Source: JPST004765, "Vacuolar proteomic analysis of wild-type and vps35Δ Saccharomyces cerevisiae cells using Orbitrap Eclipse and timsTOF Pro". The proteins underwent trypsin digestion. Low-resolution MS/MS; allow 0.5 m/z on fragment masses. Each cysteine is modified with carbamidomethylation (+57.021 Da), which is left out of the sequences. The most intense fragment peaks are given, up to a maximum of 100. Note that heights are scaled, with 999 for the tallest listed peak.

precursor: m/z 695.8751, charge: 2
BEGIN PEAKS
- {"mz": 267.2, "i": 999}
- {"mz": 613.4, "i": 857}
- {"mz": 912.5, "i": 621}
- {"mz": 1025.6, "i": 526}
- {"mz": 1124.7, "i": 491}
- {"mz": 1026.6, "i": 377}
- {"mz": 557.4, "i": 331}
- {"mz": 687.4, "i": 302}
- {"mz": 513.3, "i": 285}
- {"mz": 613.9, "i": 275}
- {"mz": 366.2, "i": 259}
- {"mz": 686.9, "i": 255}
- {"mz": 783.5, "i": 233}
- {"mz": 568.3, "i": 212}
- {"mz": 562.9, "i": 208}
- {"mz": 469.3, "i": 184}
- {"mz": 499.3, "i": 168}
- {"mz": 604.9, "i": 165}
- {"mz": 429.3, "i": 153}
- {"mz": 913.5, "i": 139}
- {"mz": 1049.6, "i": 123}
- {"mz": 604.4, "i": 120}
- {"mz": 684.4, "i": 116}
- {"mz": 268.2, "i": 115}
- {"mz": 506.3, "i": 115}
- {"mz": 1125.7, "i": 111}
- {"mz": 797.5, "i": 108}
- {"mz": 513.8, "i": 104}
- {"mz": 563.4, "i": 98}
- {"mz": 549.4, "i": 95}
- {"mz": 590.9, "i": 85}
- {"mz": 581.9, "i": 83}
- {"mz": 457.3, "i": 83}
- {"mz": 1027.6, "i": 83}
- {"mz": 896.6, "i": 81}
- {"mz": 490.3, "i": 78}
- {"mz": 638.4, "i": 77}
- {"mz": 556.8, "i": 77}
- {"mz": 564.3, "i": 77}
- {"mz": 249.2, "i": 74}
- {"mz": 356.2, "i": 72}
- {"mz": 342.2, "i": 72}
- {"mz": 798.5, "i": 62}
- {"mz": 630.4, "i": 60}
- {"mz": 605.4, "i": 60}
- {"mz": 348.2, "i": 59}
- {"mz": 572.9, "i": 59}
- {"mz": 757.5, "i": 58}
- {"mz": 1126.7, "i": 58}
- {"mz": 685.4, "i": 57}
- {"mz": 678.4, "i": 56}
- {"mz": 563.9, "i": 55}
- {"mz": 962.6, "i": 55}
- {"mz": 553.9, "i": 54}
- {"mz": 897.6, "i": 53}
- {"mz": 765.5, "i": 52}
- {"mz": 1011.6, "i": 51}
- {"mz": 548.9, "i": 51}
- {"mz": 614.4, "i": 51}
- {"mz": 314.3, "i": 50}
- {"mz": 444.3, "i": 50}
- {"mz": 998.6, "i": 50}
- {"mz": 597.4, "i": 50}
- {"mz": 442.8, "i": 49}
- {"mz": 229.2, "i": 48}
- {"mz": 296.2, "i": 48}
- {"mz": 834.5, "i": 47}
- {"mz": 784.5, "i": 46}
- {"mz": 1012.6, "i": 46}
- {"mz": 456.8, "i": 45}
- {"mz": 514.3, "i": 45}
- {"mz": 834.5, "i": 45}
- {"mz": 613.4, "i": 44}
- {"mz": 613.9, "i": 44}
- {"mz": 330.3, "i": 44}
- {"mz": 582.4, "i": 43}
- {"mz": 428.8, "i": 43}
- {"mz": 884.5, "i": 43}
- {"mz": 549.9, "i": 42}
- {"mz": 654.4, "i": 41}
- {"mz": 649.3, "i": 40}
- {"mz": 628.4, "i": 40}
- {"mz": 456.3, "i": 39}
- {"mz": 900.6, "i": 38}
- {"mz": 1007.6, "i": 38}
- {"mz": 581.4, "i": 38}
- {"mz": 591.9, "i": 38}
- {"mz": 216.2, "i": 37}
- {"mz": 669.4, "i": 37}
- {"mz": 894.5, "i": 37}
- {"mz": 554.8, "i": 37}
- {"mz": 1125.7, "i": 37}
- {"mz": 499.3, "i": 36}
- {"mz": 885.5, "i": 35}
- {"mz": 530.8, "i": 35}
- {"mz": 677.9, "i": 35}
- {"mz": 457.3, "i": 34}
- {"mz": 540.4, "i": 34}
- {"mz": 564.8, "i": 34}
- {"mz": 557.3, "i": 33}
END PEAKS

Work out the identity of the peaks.
b2 229.2
y2-H2O 249.2
y2 267.2
a3 314.3
b3 342.2
y3-H2O 348.2
y3 366.2
b4 429.3
b9^2 513.3
b5-NH3 540.4
b5 557.4
b10^2 562.9
y10^2 581.9
b11^2 613.4
b6 654.4
precursor-H2O^2 686.9
b7-H2O 765.5
b7 783.5
b7+i 784.5
y7 834.5
a8 884.5
b8-H2O 894.5
b8 912.5
b8+i 913.5
y8 962.6
b9-H2O 1007.6
b9 1025.6
b9+i 1026.6
y9 1049.6
b10 1124.7
b10+i 1125.7

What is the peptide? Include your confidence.
- LDISKPEEIVTF: almost certain, 99%

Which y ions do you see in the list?
y2, y3, y7, y8, y9 and y10.

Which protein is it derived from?
NADPH-dependent 1-acyldihydroxyacetone phosphate reductase (AYR1, P40471), residues 63 to 74.